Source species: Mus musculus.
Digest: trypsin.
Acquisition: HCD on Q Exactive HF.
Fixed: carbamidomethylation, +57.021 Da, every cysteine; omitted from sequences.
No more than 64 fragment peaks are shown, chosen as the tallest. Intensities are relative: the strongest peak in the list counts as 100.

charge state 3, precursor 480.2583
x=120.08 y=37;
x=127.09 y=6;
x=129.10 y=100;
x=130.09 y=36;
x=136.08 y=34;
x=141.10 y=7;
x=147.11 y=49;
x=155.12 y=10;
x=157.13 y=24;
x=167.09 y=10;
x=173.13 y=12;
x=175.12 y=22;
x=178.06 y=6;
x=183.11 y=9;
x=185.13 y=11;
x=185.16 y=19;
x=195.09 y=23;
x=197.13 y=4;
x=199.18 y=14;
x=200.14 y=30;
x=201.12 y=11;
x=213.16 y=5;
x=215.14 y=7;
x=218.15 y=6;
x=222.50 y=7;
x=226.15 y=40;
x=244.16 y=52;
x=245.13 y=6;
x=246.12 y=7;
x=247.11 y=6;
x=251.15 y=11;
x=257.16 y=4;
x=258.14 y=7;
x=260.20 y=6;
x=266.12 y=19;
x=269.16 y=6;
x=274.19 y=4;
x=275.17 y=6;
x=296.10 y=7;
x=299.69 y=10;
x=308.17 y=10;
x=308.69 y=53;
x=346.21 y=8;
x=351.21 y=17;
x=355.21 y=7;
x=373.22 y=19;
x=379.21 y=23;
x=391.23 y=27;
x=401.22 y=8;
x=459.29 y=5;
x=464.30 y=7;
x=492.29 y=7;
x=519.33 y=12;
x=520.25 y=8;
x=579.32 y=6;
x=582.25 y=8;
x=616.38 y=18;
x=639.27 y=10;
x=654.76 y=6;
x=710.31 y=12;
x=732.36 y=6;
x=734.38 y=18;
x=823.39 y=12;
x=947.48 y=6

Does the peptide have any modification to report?
No, none to report.

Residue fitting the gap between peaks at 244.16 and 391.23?
Gap of 147.07 observed, consistent with residue mass 147.07 for phenylalanine (F).

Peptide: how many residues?
Peptide length = 13 residues.

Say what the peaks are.
y1+ +K 147.11
y2+ +P 244.16
y3+ +F 391.23
y4+ +K 519.33
y5+ +P 616.38
y5++ 308.69
y8+ +SED 947.48
b2+ +LA 185.13
b4+ +GH 379.21
b5+ +L 492.29
b6+ +S 579.32
b8+ +ED 823.39
y1-H2O+ 129.10
y1-NH3+ 130.09
y2-H2O+ 226.15
y3-H2O+ 373.22
a2+ 157.13
a4+ 351.21
a5+ 464.30
int AGH 266.12
int GHL 308.17
imm F 120.08

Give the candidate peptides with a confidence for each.
* LAGHLSEDPKFPK (prob. 99%)

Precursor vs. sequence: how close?
The calculated m/z comes out at 480.2611, for an error of -5.9 ppm.

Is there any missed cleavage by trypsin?
Total missed: 1 (after K10).

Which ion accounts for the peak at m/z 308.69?
You are looking at y5++ at m/z 308.69, which corresponds to the last 5 residues (PKFPK), charge 2+.

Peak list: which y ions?
y1, y2, y3, y4, y5 and y8.